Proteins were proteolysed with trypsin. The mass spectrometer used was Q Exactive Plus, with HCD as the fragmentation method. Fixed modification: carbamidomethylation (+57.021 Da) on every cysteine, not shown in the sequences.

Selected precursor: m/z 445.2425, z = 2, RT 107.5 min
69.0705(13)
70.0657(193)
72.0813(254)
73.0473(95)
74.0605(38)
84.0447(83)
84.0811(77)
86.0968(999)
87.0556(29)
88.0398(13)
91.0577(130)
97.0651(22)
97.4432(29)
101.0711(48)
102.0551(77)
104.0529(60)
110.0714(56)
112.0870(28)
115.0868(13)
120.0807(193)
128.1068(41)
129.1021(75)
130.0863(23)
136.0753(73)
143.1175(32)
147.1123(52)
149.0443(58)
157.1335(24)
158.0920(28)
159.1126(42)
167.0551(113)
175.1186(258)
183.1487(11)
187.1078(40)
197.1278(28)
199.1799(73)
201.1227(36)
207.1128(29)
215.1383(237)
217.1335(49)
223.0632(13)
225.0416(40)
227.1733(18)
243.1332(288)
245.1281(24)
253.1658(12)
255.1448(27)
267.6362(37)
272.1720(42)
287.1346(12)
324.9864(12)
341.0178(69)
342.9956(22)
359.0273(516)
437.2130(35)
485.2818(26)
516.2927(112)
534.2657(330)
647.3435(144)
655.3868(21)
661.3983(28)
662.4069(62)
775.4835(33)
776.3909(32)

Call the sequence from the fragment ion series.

The uncharged mass of the precursor at m/z 445.2425 (2+) is 888.470 Da.

In the y series, reading runs from the C-terminus and begins at water plus a proton (19.018):
y1 175.1186: +156.1008 = R
y3 437.2130: +262.0944 = perhaps D + F, or M + M (order unknown)
y4 534.2657: +97.0527 = P
y5 647.3435: +113.0778 = L/I
y6 776.3909: +129.0474 = E
From the final y ion to the full peptide (MH+): 113.09 = L/I

The steps fix LELP[262.0944 Da]R, where a mass stands for residues that they leave open. Each L may be isoleucine.

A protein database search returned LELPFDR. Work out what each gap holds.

The gap of 262.0944 is FD, calculated 262.095.
Whole peptide: calculated 888.471 Da, measured 888.470.

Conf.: almost certain
What each peak is: y1 (175.1186), y3 (437.2130), y4 (534.2657), y4^2+ (267.6362), y5 (647.3435), y6 (776.3909), b2 (243.1332), y1-17 (158.0920), a2 (215.1383), internal PF-28 (217.1335), internal PF (245.1281), imm P (70.0657), imm E-18 (84.0447), imm L/I (86.0968), imm D (88.0398), imm E (102.0551), imm R-17 (112.0870), imm F (120.0807)